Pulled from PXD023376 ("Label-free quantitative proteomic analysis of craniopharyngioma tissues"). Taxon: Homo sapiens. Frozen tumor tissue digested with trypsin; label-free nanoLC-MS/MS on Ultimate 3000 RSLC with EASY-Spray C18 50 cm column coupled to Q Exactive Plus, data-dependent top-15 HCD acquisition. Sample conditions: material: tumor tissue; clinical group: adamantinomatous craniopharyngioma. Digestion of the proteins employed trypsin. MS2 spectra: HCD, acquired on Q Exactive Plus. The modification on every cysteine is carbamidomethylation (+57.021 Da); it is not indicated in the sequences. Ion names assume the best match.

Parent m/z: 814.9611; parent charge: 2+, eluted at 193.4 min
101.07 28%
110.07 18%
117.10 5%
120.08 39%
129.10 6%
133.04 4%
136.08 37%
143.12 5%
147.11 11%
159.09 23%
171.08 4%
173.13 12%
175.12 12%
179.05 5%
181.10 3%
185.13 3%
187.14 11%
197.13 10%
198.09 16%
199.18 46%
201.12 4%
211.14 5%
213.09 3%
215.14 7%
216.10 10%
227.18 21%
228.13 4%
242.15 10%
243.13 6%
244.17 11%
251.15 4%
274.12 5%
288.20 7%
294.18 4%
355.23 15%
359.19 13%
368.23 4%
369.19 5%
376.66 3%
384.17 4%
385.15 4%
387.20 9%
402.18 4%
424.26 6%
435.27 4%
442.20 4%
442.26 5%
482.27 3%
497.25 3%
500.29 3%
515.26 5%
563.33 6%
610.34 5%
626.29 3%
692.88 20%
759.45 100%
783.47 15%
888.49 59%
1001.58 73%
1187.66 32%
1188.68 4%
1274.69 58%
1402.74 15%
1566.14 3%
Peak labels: y1 175.12 | y2 288.20 | y3 435.27 | y4 563.33 | y6 759.45 | y7 888.49 | y8 1001.58 | y9 1187.66 | y10 1274.69 | y11 1402.74 | b2 227.18 | b3 355.23 | b4 442.26 | y11-H2O(2+) 692.88 | b4-H2O 424.26 | b5-H2O 610.34 | a2 199.18 | internal PV 197.13 | internal QS-H2O 198.09 | internal LE-CO 215.14 | internal QS 216.10 | internal VQ 228.13 | internal IQ 242.15 | internal LE 243.13 | internal SW 274.12 | internal SWL-H2O 369.19 | internal QSW-H2O 384.17 | internal SWL 387.20 | internal QSW 402.18 | internal IQSW 515.26 | immonium Q 101.07 | immonium F 120.08 | immonium W 159.09
Top hit: LIQSWLEPVQFLR
Posterior probability: 99%
Formula: C78H121N19O19
Calculated mass: 1627.9086 Da
Share of listed intensity explained: 76%
Bond coverage: 10 of 12
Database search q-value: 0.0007
Protein match: Somatotropin (GH1, P01241)
Taxon: Homo sapiens
Measured neutral mass: 1627.908 Da
Specificity: one end was not made by the enzyme